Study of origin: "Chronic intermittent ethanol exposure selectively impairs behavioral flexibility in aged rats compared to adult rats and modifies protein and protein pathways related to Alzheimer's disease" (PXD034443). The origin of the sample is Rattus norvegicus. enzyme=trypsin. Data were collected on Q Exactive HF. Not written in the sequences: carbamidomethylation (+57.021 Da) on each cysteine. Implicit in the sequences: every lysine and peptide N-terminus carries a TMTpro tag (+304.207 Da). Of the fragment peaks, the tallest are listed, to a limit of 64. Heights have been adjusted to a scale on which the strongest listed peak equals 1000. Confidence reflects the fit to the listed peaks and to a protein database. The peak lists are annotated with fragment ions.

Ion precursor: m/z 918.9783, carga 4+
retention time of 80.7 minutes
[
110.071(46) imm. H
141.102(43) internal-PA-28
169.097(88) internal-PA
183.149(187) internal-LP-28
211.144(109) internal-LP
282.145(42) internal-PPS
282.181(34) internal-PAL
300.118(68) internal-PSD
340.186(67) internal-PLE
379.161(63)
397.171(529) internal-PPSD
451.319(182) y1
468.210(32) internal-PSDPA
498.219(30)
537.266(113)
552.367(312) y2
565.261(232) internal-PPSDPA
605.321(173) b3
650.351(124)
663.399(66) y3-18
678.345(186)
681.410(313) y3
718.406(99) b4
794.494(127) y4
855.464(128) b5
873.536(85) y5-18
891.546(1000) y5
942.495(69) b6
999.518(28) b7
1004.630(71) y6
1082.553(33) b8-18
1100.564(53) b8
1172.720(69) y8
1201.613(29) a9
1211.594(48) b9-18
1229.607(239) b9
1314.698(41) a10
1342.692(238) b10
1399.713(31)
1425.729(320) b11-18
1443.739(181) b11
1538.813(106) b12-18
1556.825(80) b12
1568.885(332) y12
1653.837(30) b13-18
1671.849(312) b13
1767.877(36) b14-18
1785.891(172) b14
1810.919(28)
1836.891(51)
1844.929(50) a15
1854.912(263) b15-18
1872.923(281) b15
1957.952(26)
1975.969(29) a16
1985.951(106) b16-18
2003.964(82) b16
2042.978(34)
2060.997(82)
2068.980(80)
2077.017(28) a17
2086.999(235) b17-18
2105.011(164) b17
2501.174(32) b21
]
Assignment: NADLHSGTELTLDNSMTPPSDPALPLETK (99%)
Mods: only the fixed ones
Calculated mass: 3671.8850 Da
Precursor mass error: -0.2 ppm
Share of listed intensity explained: 90%
Bond coverage: 22 of 28
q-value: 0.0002
Protein: Microtubule-associated protein 4 (Map4, Q5M7W5)
Residues: 530-558
Organism: Rattus norvegicus